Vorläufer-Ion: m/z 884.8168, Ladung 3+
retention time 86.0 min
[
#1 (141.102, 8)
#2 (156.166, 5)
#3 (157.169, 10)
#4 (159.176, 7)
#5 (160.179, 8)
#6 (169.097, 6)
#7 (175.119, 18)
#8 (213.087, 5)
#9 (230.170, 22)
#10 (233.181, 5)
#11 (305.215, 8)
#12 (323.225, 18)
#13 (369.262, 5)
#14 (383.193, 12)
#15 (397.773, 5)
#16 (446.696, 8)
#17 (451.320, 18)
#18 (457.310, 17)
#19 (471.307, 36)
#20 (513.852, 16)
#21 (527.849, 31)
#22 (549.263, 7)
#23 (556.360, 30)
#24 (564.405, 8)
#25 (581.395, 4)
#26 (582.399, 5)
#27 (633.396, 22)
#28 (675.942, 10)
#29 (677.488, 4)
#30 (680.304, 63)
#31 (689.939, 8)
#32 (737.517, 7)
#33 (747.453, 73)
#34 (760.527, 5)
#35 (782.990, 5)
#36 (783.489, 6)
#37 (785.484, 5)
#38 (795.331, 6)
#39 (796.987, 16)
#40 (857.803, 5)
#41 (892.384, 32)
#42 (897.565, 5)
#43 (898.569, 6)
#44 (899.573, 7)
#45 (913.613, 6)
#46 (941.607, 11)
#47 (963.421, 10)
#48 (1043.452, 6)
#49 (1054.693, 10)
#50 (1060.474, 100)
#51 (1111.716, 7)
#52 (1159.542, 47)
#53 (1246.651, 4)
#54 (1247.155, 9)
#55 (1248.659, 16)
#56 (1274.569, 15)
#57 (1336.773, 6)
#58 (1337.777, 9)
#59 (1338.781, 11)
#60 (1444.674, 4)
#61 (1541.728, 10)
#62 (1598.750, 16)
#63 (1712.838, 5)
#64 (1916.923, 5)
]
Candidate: [+304.2071]-K[+304.2071]GFIGPGIDVPAPDMSTGER
Confidence: 99%
Competing matches: -
Elemental formula: C105[13C]14H192N26[15N]4O35S; Share of listed intensity explained: 71%; Backbone bonds with an ion: 16 of 19; Source protein: Glutamate dehydrogenase 1, mitochondrial (GLUD1, P00367); Residues: 212-231; Organism: Homo sapiens
Annotation: internal PA-CO (141.102), internal PA (169.097), y1 (175.119), internal PD (213.087), whole tag (305.215), b1++ (369.262), internal PGID (383.193), b2++ (397.773), y8++ (446.696), b3++ (471.307), b4++ (527.849), y5 (549.263), b5++ (556.360), b7++ (633.396), y6 (680.304), b8++ (689.939), b1 (737.517), b9++ (747.453), y7 (795.331), b10++ (796.987), y8 (892.384), a3 (913.613), b3 (941.607), y9 (963.421), y10-NH3 (1043.452), b4 (1054.693), y10 (1060.474), b5 (1111.716), y11 (1159.542), y12 (1274.569), y14 (1444.674), y15 (1541.728), y16 (1598.750)

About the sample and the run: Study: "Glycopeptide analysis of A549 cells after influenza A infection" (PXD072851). Experimental condition: organism: Homo sapiens; influenza A virus; strain: A549; material: cells; fraction: F14. Protease: trypsin. For these spectra the fragmentation method was HCD.